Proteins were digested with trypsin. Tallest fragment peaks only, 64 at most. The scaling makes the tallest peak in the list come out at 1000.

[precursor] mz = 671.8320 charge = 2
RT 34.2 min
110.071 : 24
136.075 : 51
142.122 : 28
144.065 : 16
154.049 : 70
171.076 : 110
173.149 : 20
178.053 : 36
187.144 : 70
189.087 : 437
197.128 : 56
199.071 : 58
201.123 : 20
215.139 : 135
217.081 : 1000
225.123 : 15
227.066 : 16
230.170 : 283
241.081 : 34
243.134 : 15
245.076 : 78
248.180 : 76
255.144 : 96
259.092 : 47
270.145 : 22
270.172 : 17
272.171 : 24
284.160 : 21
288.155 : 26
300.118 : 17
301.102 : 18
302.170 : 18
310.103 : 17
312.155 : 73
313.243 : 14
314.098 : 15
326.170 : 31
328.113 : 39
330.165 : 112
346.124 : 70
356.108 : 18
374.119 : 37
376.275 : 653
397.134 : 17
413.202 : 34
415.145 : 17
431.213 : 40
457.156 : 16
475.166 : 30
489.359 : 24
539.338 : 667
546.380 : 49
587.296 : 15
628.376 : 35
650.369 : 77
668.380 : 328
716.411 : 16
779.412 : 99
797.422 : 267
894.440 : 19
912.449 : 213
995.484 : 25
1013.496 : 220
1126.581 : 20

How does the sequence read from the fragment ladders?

Precursor m/z 671.8320 at 2+ works out to 1341.649 Da neutral mass.

Beginning at water plus a proton (19.018), read the y ions from the C-terminus:
y1 376.275: +357.257 = K(+229.16)
y2 539.338: +163.063 = Y
y3 668.380: +129.042 = E
y4 797.422: +129.042 = E
y5 912.449: +115.027 = D
y6 1013.496: +101.047 = T
y7 1126.581: +113.085 = L/I
Intact peptide (MH+) less the final y ion: 216.08 = a gap that may be D + T, or E + S (this step gives no order)

b series, reading in from the N-terminus, initial value a proton (1.007):
b2 217.081: +216.074 = a gap that may be D + T, or E + S (this step gives no order)
b3 330.165: +113.084 = L/I
b4 431.213: +101.048 = T

So far the sequence reads [216.074 Da]LTDEEYK(tmt), with masses in place of the unread parts. Mass does not tell L from I, so L stands for either.

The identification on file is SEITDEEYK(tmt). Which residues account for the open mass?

- SE: calculated 216.075, observed 216.074
Its calculated mass is 1341.650 Da, and the precursor gives 1341.649.

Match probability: 0.99
Annotated peaks: 136.075 [imm Y]; 187.144 [internal IT-CO]; 189.087 [a2]; 197.128 [internal IT-H2O]; 199.071 [b2-H2O]; 215.139 [internal IT]; 217.081 [b2]; 225.123 [internal EI-H2O]; 227.066 [internal DE-H2O]; 230.170 [cleaved tag]; 241.081 [internal EE-H2O]; 243.134 [internal EI]; 245.076 [internal DE]; 259.092 [internal EE]; 302.170 [a3]; 312.155 [b3-H2O]; 328.113 [internal TDE-H2O]; 330.165 [b3]; 346.124 [internal TDE]; 356.108 [internal DEE-H2O]; 374.119 [internal DEE]; 376.275 [y1]; 413.202 [b4-H2O]; 431.213 [b4]; 475.166 [internal TDEE]; 539.338 [y2]; 650.369 [y3-H2O]; 668.380 [y3]; 779.412 [y4-H2O]; 797.422 [y4]; 894.440 [y5-H2O]; 912.449 [y5]; 995.484 [y6-H2O]; 1013.496 [y6]; 1126.581 [y7]